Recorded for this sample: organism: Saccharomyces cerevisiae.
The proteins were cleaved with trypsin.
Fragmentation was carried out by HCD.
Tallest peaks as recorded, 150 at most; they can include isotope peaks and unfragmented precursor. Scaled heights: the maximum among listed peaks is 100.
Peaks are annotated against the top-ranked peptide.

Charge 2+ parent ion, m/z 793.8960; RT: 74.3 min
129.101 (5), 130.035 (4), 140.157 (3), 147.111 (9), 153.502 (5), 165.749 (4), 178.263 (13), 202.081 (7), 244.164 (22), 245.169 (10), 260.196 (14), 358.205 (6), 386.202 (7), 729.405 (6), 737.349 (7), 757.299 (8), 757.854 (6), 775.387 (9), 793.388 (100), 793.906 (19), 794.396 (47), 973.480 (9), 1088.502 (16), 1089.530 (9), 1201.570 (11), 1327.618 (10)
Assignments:
1088.502: y10+
260.196: y2+
1201.570: y11+
1327.618: b13+
147.111: y1+
973.480: y9+
737.349: y14++
202.081: internal-SN
386.202: b4+
358.205: a4+
129.101: y1-H2O+
Peptide call: ISNALDGSHSVMDLK (90%)
Calculated monoisotopic mass: 1585.7770 Da
Intensity explained: 27%
Bonds covered: 6 of 14
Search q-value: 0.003